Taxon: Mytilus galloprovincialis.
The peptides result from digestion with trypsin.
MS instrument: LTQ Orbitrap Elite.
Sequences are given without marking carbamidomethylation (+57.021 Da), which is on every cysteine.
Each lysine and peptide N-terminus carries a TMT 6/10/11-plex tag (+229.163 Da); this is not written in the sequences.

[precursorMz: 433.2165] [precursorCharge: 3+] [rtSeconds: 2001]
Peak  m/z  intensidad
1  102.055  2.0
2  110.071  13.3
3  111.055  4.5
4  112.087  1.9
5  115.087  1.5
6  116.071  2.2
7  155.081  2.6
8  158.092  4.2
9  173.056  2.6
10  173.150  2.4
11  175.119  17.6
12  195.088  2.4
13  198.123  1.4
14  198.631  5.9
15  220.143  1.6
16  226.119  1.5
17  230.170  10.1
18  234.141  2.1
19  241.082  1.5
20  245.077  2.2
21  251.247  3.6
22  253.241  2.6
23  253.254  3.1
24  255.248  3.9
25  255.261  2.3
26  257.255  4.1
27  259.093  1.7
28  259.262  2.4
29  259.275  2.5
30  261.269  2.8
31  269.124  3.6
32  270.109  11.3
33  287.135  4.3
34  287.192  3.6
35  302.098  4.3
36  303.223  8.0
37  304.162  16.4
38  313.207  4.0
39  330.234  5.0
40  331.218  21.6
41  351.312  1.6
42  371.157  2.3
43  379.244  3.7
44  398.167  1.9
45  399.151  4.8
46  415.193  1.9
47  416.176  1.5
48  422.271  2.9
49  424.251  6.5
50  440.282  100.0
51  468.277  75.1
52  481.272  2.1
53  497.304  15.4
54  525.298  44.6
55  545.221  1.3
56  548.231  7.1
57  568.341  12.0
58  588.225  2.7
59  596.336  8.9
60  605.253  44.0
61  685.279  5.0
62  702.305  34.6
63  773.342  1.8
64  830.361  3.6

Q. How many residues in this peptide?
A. Peptide length = 10 residues.

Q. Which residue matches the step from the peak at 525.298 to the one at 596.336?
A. The residue matching the gap of 71.038 is alanine (A), residue mass 71.037.

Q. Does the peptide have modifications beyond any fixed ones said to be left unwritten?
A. No.

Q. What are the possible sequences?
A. THGAPGDEER
Posterior probability: 0.99

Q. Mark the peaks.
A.
- immonium E, 102.055
- immonium H, 110.071
- immonium R-NH3, 112.087
- int PG, 155.081
- y_1-NH3, 158.092
- int GD, 173.056
- y_1, 175.119
- int HG, 195.088
- int GAP, 226.119
- tag ion, 230.170
- int EE-H2O, 241.082
- int DE, 245.077
- int EE, 259.093
- int PGD, 270.109
- y_2-NH3, 287.135
- int GDE, 302.098
- a_1, 303.223
- y_2, 304.162
- b_1, 331.218
- int PGDE, 399.151
- y_3-H2O, 415.193
- y_3-NH3, 416.176
- a_2, 440.282
- b_2, 468.277
- a_3, 497.304
- b_3, 525.298
- y_4, 548.231
- a_4, 568.341
- y_5-NH3, 588.225
- b_4, 596.336
- y_5, 605.253
- y_6-NH3, 685.279
- y_6, 702.305
- y_7, 773.342
- y_8, 830.361

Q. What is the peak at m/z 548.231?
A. The peak at m/z 548.231 belongs to y_4, i.e. the last 4 residues (DEER), charge 1+.

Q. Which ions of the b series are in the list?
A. b1, b2, b3 and b4.

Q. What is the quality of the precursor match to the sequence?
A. m/z calculated: 433.2160. Resulting error: +1.2 ppm.

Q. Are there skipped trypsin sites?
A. It has none.